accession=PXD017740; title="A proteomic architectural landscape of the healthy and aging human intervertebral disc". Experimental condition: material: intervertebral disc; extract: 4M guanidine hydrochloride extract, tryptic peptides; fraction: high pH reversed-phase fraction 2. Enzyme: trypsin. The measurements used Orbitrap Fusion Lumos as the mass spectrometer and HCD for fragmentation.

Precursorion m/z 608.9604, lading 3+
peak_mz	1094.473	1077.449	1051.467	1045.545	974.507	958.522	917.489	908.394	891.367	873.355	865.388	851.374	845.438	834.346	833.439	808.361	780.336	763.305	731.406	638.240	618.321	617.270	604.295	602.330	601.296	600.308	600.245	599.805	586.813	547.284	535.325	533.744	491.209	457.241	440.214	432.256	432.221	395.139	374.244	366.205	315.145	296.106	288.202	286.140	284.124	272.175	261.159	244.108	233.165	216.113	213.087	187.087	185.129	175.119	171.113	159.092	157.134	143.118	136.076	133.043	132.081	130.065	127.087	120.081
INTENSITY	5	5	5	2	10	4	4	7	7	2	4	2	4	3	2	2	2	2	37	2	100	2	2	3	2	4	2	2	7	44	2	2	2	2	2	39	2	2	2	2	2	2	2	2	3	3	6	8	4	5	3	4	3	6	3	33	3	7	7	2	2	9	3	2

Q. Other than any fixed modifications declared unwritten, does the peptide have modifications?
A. Yes, the peptide carries carbamylation on K4 and carbamidomethylation on C5.

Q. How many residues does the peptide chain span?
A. Number of residues: 16.

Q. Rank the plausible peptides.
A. GLDK(carb)C(cam)YAGWLADGSLR (confidence 90%)

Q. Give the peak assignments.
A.
618.321,y6
547.284,y5
432.256,y4
731.406,y7
159.092,W immonium
974.507,y9
244.108,int GW
136.076,Y immonium
143.118,a2
891.367,b8-NH3
908.394,b8
175.119,y1
1077.449,b9-NH3
1094.473,b9
216.113,int GW-CO
917.489,y8
600.308,y6-H2O
157.134,int LA-CO
171.113,b2
834.346,b7-NH3
185.129,int LA
851.374,b7
315.145,int AGW
286.140,b3
601.296,y6-NH3
617.270,b5
457.241,b4
763.305,b6-NH3
1045.545,y10
395.139,int C(cam)YA
133.043,C(cam) immonium
366.205,y7^2+
780.336,b6
600.245,b5-NH3
288.202,y2
440.214,b4-NH3

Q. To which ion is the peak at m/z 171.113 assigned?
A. At m/z 171.113: b2, corresponding to the first 2 residues (GL), charge 1+.

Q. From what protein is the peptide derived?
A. Aggrecan core protein (ACAN, P16112), residues 618 to 633.